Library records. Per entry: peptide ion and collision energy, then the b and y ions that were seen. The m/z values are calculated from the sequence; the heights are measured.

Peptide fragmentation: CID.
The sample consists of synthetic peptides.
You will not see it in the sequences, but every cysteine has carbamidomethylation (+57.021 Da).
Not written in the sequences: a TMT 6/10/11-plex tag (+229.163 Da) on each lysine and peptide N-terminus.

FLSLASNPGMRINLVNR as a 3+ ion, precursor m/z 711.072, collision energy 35
289.162 50 y2
364.724 17 y6(2+)
377.239 316 b1
388.230 50 y3
442.775 33 y7(2+)
490.323 183 b2
501.314 67 y4
508.295 17 y8(2+)
536.806 33 y9(2+)
577.355 500 b3
585.332 250 y10(2+)
615.357 200 y5
642.354 100 y11(2+)
685.870 266 y12(2+)
690.439 999 b4
702.387 266 b11(2+)
721.388 117 y13(2+)
728.441 250 y6
758.929 67 b12(2+)
761.476 283 b5
777.930 100 y14(2+)
815.950 400 b13(2+)
821.446 583 y15(2+)
848.508 200 b6
872.492 433 b14(2+)
877.988 733 y16(2+)
884.542 33 y7
922.027 366 b15(2+)
962.551 300 b7
979.048 433 b16(2+)
1059.604 50 b8
1116.625 17 b9
1247.666 17 b10

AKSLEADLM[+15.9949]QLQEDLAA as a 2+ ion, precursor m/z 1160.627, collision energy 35
643.890 10 b8(2+)
646.304 10 y6
658.465 30 b2
717.407 30 b9(2+)
745.497 20 b3
759.388 20 y7
781.437 40 b10(2+)
837.979 90 b11(2+)
858.581 60 b4
887.447 20 y8
902.008 170 b12(2+)
966.529 200 b13(2+)
987.624 110 b5
1024.043 739 b14(2+)
1034.482 50 y9
1058.661 100 b6
1080.585 609 b15(2+)
1116.103 999 b16(2+)
1173.688 210 b7
1262.593 10 y11
1286.772 60 b8
1433.807 40 b9
1561.866 40 b10
1674.950 50 b11
1803.009 10 b12

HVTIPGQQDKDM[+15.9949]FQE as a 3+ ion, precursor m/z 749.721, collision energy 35
276.119 67 y2
367.229 22 b1
423.187 44 y3
466.298 44 b2
481.785 44 b7(2+)
545.814 67 b8(2+)
567.345 155 b3
570.223 67 y4
579.271 44 y7(2+)
603.327 222 b9(2+)
643.300 133 y8(2+)
680.429 755 b4
685.250 377 y5
707.330 178 y9(2+)
735.840 155 y10(2+)
777.482 22 b5
781.956 244 b10(2+)
784.367 999 y11(2+)
834.503 67 b6
839.470 222 b11(2+)
840.909 44 y12(2+)
912.988 488 b12(2+)
940.967 22 y14(2+)
962.562 111 b7
986.522 533 b13(2+)
1042.508 67 y6
1050.551 44 b14(2+)
1090.621 44 b8
1157.535 67 y7
1205.648 22 b9

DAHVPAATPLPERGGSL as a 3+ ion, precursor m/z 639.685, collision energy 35
277.150 50 b3(2+)
326.684 100 b4(2+)
345.197 50 b1
358.190 30 y7(2+)
375.211 40 b5(2+)
410.729 180 b6(2+)
414.732 10 y8(2+)
416.234 40 b2
446.248 250 b7(2+)
463.259 130 y9(2+)
496.772 200 b8(2+)
513.783 80 y10(2+)
545.298 20 b9(2+)
549.301 10 y11(2+)
553.293 280 b3
601.840 290 b10(2+)
618.321 70 y6
652.362 849 b4
682.880 80 y14(2+)
715.373 400 y7
786.928 30 y16(2+)
820.451 20 b6
821.449 10 b14(2+)
828.457 60 y8
849.960 20 b15(2+)
891.489 40 b7
893.476 10 b16(2+)
925.510 999 y9
992.536 90 b8
1026.558 130 y10
1097.595 70 y11
1168.632 20 y12
1265.685 50 y13

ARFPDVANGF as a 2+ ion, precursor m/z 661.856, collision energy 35
223.108 20 y2
301.207 20 b1
337.151 20 y3
408.188 40 y4
408.732 999 b5(2+)
457.308 90 b2
458.266 130 b6(2+)
493.785 160 b7(2+)
507.256 30 y5
550.806 919 b8(2+)
579.317 390 b9(2+)
604.377 60 b3
622.283 10 y6
701.430 10 b4
719.336 50 y7
816.457 210 b5
866.404 40 y8
915.525 100 b6
986.562 170 b7
1022.505 30 y9
1100.605 50 b8
1157.626 10 b9

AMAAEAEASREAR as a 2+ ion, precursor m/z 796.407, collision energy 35
246.156 138 y2
301.207 149 b1
345.188 57 y6(2+)
375.199 80 y3
409.709 23 y7(2+)
432.248 539 b2
445.228 34 y8(2+)
503.285 218 b3
509.749 23 y9(2+)
531.300 46 y4
545.268 34 y10(2+)
574.322 230 b4
580.786 138 y11(2+)
609.311 80 b10(2+)
618.332 57 y5
646.307 57 y12(2+)
673.832 172 b11(2+)
689.369 344 y6
703.365 597 b5
709.351 413 b12(2+)
774.402 999 b6
818.411 57 y7
889.449 299 y8
903.444 425 b7
974.481 69 b8
1018.491 46 y9
1061.513 69 b9
1089.528 69 y10
1160.565 379 y11
1217.615 69 b10
1291.606 46 y12
1346.657 586 b11
1417.694 172 b12

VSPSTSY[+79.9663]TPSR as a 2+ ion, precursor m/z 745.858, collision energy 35
262.151 20 y2
329.239 719 b1
359.204 250 y3
416.271 889 b2
460.251 90 y4
489.700 10 y8(2+)
513.323 130 b3
538.226 20 y9(2+)
581.742 20 y10(2+)
600.355 110 b4
701.403 130 b5
703.281 70 y5
788.435 60 b6
790.313 140 y6
891.361 130 y7
978.393 410 y8
1031.465 100 b7
1075.446 999 y9
1132.512 240 b8
1162.478 639 y10
1316.597 100 b10